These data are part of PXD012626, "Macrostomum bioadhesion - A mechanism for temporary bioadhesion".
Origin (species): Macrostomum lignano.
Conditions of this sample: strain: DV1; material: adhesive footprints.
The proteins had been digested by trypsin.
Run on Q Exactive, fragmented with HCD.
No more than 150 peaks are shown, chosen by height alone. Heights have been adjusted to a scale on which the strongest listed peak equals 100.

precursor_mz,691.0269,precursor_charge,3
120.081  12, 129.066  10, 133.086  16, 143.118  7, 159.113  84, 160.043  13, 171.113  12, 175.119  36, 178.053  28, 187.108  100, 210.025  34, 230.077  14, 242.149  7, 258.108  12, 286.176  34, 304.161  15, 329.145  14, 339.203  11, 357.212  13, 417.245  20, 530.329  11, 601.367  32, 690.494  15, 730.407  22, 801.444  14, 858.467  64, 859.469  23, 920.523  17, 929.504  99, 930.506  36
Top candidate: SVVAADSLANDVAGAEALLER
Reliability: very high
Next best: nothing close
Molecular formula: C87H147N25O33
Calculated mass: 2070.0593 Da
Precursor neutral mass: 2070.059 Da
Interpreted peaks:
129.066	int AG
143.118	int VA-CO
159.113	a2
171.113	int VA
175.119	y1
187.108	b2
230.077	int ND
242.149	int VAA
258.108	int AAD
286.176	b3
304.161	y2
329.145	int NDV
339.203	b4-H2O
357.212	b4
417.245	y3
530.329	y4
601.367	y5
730.407	y6
801.444	y7
858.467	y8
859.469	y8 M+1
929.504	y9
930.506	y9 M+1